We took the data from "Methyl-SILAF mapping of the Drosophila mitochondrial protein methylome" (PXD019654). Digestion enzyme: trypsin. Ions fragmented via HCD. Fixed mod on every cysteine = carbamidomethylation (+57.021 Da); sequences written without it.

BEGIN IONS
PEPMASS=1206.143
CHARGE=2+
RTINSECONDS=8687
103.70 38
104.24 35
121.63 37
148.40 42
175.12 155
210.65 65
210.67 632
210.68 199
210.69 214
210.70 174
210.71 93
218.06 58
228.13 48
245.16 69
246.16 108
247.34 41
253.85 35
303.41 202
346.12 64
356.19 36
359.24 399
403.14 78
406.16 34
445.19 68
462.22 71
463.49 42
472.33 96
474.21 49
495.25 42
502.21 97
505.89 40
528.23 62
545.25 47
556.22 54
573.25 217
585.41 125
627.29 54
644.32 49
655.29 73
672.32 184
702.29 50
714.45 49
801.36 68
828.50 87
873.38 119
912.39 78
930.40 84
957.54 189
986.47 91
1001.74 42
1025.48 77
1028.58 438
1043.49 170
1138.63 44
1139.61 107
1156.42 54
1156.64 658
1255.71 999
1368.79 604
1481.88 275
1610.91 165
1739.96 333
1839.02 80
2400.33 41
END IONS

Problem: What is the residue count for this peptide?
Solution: Residues: 22.

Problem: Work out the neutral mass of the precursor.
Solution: Neutral mass: 2410.271 Da; formula: (m/z − 1.00728) × 2.

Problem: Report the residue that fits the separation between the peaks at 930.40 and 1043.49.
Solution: Spacing 113.09 -> leucine or isoleucine (L/I), residue mass 113.08.

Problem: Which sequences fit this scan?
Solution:
  AVGCGQVEELIVQAENELILAR 99%

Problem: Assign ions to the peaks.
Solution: 175.12 y1, 246.16 y2, 359.24 y3, 472.33 y4, 585.41 y5, 714.45 y6, 828.50 y7, 957.54 y8, 1028.58 y9, 1156.64 y10, 1255.71 y11, 1368.79 y12, 1481.88 y13, 1610.91 y14, 1739.96 y15, 1839.02 y16, 228.13 b3, 445.19 b5, 573.25 b6, 672.32 b7, 801.36 b8, 930.40 b9, 1043.49 b10, 1138.63 y10-H2O, 1139.61 y10-NH3, 556.22 b6-NH3, 655.29 b7-NH3, 912.39 b9-H2O, 1025.48 b10-H2O, 545.25 a6, 644.32 a7, 218.06 int(GC), 346.12 int(CGQ), 403.14 int(GCGQ)